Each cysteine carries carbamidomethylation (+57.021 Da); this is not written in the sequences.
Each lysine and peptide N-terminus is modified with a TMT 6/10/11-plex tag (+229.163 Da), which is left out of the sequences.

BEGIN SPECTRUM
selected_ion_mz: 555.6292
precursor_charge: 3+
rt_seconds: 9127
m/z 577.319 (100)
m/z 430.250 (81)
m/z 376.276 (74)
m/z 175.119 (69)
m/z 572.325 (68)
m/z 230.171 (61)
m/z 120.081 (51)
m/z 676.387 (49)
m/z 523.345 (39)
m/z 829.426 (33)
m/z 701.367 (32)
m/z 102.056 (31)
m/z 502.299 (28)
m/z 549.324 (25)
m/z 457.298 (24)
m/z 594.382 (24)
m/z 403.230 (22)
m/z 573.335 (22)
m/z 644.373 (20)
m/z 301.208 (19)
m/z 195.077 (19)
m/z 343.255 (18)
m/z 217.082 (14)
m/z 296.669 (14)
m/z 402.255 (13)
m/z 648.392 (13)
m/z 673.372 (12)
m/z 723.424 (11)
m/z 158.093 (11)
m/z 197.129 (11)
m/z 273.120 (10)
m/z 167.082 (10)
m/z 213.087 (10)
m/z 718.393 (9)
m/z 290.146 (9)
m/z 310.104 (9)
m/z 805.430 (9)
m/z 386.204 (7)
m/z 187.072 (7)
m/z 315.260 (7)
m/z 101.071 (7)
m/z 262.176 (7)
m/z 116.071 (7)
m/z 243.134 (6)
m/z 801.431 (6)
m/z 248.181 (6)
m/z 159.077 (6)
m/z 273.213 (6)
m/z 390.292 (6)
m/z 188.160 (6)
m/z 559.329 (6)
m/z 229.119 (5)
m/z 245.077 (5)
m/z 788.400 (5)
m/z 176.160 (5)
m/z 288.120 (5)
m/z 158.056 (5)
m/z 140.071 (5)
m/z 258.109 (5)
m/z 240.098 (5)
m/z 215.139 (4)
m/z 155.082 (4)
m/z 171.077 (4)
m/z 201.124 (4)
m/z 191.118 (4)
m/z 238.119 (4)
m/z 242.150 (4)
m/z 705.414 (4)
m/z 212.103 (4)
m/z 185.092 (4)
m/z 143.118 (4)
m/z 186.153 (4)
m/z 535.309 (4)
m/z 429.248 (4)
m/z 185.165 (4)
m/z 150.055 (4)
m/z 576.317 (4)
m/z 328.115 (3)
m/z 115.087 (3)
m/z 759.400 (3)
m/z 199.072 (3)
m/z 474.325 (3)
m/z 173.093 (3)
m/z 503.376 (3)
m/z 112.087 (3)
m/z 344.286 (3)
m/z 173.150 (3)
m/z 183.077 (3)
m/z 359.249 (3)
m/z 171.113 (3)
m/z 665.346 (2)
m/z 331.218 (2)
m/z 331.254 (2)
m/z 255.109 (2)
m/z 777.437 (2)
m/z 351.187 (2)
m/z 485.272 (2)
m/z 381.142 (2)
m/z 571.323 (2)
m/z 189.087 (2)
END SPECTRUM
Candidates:
1) AEFVETDAAVLDR - 99%
Modified residues: only the fixed ones
Molecular formula: C70[13C]4H118N17[15N]O25
Error: +2.3 ppm
Matched intensity: 55%
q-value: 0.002
Neutral mass: 1663.866 Da
Specificity: one end was not made by the enzyme
Labelled peaks: imm E (102.056); imm R-NH3 (112.087); imm F (120.081); internal-AV-CO (143.118); y1-NH3 (158.093); internal-DA-CO (159.077); internal-AV (171.113); y1 (175.119); internal-DA (187.072); internal-TD-CO (189.087); internal-TD-H2O (199.072); internal-VE-CO (201.124); internal-TD (217.082); internal-VE (229.119); intact tag (230.171); internal-AAV (242.150); internal-DAA (258.109); y2-NH3 (273.120); a1 (273.213); internal-TDA (288.120); y2 (290.146); b1 (301.208); y3-NH3 (386.204); a2 (402.255); y3 (403.230); b2 (430.250); y4-NH3 (485.272); y4 (502.299); a3 (549.324); y5 (573.335); b3 (577.319); y6 (644.373); a4 (648.392); b4 (676.387); y7 (759.400); a5 (777.437); b5 (805.430)

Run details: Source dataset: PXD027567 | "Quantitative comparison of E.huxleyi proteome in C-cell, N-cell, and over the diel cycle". The sample comes from Emiliania huxleyi. Proteolytic enzyme: trypsin. Fragmentation was carried out by HCD, with Q Exactive HF as the instrument.